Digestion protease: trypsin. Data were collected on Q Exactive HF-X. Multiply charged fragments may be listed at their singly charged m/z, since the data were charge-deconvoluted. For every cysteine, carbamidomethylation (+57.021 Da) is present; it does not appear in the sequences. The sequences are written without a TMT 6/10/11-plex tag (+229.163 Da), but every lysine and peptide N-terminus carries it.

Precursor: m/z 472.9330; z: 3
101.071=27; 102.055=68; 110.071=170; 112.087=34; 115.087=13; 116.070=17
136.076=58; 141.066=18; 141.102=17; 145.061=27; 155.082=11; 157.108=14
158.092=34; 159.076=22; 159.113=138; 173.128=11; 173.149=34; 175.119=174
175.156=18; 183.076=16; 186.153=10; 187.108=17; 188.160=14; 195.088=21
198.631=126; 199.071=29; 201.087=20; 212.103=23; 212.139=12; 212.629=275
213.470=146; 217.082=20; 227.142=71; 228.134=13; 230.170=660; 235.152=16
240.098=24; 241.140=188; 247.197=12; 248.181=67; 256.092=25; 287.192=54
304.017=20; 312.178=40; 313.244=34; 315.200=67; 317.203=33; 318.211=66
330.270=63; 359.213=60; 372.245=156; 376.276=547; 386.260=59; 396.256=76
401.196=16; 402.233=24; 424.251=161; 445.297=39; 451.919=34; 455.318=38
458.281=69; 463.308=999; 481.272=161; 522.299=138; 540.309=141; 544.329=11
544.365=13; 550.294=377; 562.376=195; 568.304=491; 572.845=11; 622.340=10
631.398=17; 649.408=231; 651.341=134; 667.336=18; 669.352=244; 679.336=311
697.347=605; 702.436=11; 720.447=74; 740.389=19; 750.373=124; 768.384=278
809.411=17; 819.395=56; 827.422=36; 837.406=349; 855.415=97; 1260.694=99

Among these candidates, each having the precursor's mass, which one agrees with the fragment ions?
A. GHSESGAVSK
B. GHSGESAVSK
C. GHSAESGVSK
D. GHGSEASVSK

Answer: D
Count of matched b and y ions: 7 for A, 10 for B, 7 for C and 14 for D.

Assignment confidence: 99%
Explained peaks: y1 (376.28); y2 (463.31); y3 (562.38); y4 (649.41); y5 (720.45); b1 (287.19); b2 (424.25); b2++ (212.63); b3 (481.27); b3++ (241.14); b4 (568.30); b5 (697.35); b6 (768.38); b7 (855.42); y2-H2O (445.30); y3-H2O (544.37); y4-H2O (631.40); y5-H2O (702.44); b4-H2O (550.29); b5-H2O (679.34); b6-H2O (750.37); b7-H2O (837.41); a2 (396.26); a4 (540.31); a5 (669.35); a6 (740.39); a7 (827.42); internal AS-H2O (141.07); internal GS (145.06); internal AS (159.08); internal SV-CO (159.11); internal EA-H2O (183.08); internal SV (187.11); internal HG (195.09); internal SE-H2O (199.07); internal EA (201.09); internal SE (217.08); immonium E (102.06); immonium H (110.07); whole tag (230.17)